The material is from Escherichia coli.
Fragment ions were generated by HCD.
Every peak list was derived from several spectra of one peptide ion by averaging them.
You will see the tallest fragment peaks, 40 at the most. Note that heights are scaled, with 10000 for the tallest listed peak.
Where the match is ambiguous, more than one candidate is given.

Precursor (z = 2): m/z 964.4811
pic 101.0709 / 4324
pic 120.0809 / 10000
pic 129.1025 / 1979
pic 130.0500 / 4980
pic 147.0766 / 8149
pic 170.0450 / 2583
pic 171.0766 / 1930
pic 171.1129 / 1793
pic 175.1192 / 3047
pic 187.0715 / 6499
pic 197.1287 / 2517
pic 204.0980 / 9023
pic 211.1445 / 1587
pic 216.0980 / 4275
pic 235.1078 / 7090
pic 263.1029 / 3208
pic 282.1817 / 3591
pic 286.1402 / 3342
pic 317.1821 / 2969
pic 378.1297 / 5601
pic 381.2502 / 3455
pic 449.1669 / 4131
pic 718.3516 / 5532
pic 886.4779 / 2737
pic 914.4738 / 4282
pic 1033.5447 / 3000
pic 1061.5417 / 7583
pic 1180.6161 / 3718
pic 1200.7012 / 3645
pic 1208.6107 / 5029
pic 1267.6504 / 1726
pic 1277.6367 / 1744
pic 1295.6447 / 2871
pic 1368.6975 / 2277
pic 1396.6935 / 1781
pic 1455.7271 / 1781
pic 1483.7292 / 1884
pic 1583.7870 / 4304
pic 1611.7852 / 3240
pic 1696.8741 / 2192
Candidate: DFDAIRPVFFSTSQLGQ (very high, 99%)
Explained intensity: 82% | Bonds covered: 13 of 16
Annotated peaks: 101.0709 = immonium Q; 120.0809 = immonium F; 130.0500 = y1-NH3; 147.0766 = y1; 171.1129 = internal LG; 187.0715 = y2-NH3; 197.1287 = internal PV; 204.0980 = y2; 216.0980 = internal SQ; 235.1078 = a2; 263.1029 = b2; 317.1821 = y3; 378.1297 = b3; 449.1669 = b4; 718.3516 = b6; 886.4779 = a8; 914.4738 = b8; 1033.5447 = a9; 1061.5417 = b9; 1180.6161 = a10; 1208.6107 = b10; 1267.6504 = a11; 1277.6367 = b11-H2O; 1295.6447 = b11; 1368.6975 = a12; 1396.6935 = b12; 1455.7271 = a13; 1483.7292 = b13; 1583.7870 = a14; 1611.7852 = b14